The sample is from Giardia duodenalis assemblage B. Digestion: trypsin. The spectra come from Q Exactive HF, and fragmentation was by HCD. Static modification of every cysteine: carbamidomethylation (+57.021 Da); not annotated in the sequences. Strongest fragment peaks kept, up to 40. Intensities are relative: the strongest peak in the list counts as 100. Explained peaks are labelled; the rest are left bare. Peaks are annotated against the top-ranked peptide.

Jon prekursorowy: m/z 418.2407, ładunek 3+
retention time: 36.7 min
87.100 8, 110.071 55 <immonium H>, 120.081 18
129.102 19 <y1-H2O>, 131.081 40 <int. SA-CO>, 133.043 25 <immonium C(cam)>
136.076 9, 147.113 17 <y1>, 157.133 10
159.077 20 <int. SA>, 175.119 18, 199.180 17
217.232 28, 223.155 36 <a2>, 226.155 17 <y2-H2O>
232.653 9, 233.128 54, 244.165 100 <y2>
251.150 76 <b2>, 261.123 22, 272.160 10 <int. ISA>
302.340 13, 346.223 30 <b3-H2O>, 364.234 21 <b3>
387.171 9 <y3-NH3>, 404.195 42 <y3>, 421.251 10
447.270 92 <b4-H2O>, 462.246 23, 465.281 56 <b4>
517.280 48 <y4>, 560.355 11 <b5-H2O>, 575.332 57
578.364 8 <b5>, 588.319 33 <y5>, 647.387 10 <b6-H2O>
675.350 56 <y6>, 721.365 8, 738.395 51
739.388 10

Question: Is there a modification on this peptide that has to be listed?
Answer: No, none to report.

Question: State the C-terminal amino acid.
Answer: Lysine, written K.

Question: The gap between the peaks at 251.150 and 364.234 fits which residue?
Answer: The difference is 113.084, which corresponds to leucine or isoleucine (L/I), residue mass 113.084.

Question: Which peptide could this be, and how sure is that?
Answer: {"HLLTISALCPK": "99%"}

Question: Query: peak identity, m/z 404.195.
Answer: m/z 404.195: y3, the last 3 residues (CPK), charge 1+.

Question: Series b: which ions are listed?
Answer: b2, b3, b4 and b5.